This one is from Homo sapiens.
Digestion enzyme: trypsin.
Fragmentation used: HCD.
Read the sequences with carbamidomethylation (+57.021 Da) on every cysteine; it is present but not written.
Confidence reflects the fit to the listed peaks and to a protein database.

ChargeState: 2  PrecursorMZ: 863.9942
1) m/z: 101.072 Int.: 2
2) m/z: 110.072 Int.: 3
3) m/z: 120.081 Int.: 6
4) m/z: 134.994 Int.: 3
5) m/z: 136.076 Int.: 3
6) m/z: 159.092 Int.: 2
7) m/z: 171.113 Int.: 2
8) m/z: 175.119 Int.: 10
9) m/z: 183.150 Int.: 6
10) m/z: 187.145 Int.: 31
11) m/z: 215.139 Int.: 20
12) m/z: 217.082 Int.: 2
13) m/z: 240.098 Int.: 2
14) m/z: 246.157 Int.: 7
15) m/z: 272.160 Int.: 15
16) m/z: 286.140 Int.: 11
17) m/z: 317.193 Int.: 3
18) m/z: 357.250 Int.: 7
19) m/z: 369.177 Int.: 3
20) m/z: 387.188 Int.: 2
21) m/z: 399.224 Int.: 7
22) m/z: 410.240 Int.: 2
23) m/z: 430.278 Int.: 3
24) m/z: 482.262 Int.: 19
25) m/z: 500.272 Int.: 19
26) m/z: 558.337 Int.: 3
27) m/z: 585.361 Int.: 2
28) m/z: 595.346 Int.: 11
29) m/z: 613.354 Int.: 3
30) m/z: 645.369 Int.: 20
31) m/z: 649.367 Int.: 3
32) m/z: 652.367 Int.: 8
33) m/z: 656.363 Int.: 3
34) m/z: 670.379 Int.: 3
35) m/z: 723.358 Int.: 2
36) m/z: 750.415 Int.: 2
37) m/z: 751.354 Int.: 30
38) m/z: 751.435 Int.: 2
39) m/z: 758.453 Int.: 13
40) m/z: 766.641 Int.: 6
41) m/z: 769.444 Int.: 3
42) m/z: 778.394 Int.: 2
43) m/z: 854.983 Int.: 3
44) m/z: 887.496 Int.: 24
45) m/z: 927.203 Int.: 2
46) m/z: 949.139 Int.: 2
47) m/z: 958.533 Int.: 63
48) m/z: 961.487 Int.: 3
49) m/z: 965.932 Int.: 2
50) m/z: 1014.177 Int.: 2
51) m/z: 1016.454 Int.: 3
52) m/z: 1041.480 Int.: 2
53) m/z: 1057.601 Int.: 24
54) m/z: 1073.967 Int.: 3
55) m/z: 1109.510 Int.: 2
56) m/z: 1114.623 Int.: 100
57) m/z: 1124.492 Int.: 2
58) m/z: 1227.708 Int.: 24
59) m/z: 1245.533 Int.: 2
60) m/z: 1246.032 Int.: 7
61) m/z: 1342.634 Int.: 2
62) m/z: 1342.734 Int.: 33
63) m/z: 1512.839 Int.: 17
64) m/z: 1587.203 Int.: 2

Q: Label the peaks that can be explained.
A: 175.119 = y1 +R, 246.157 = y2 +A, 317.193 = y3 +A, 430.278 = y4 +L, 558.337 = y5 +Q, 645.369 = y6 +S, 758.453 = y7 +I, 887.496 = y8 +E, 958.533 = y9 +A, 1057.601 = y10 +V, 1114.623 = y11 +G, 1227.708 = y12 +I, 1342.734 = y13 +D, 1512.839 = y15 +GL, 215.139 = b2 +TI, 272.160 = b3 +G, 500.272 = b5 +LD, 613.354 = b6 +I, 670.379 = b7 +G, 769.444 = b8 +V, 482.262 = b5-H2O, 595.346 = b6-H2O, 652.367 = b7-H2O, 751.435 = b8-H2O, 187.145 = a2, 585.361 = a6, 854.983 = precursor-H2O++, 171.113 = int IG, 286.140 = int GLD, 399.224 = int IGLD, 101.072 = imm. Q

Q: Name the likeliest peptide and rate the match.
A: TIGLDIGVAEISQLAAR - almost certain

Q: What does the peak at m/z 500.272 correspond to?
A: Peak at m/z 500.272, assigned b5: the first 5 residues (TIGLD), charge 1+.